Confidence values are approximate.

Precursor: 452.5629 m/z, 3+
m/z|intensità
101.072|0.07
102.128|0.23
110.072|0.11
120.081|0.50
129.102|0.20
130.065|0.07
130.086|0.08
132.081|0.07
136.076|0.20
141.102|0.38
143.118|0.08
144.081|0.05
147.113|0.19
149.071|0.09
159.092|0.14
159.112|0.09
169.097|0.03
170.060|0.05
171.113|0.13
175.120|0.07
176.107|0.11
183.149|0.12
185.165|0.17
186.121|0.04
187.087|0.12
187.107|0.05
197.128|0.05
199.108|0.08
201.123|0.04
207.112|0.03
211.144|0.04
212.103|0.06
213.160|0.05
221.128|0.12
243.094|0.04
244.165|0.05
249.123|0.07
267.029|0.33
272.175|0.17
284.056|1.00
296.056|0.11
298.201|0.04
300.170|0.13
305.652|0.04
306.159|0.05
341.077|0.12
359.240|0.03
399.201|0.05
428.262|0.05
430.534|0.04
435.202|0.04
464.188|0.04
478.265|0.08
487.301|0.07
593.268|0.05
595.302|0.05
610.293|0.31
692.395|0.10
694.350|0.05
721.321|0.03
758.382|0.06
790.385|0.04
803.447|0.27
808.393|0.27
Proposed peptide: LWFTPTPNHDK
Reliability: confident
PTMs: none
Formula: C64H90N16O17
Mass error: -0.1 ppm
Backbone bonds with an ion: 5 of 10
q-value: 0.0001
Order not shown by the fragments: L1-W2, F3-T4, P5-T6, P7-N8, H9-D10
Fragment assignments:
| m/z | ion |
|---|---|
| 120.081 | immonium F |
| 610.293 | y5 |
| 808.393 | y7 |
| 129.102 | y1-18 |
| 147.113 | y1 |
| 272.175 | a2 |
| 159.092 | immonium W |
| 300.170 | b2 |
| 110.072 | immonium H |
| 130.086 | y1-17 |
| 399.201 | y3 |
| 593.268 | y5-17 |
| 305.652 | y5(2+) |
| 464.188 | PNHD internal |
| 435.202 | WFT internal |
| 790.385 | y7-18 |

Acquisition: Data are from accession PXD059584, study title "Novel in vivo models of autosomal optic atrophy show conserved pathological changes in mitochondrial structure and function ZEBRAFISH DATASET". Sample organism: Danio rerio. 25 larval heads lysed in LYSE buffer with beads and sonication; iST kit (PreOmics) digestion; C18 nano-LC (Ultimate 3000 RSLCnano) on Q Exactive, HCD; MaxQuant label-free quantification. Protein cleavage by trypsin. Measurements were performed with Q Exactive as the instrument. Multiply charged fragments may be listed at their singly charged m/z, since the data were charge-deconvoluted.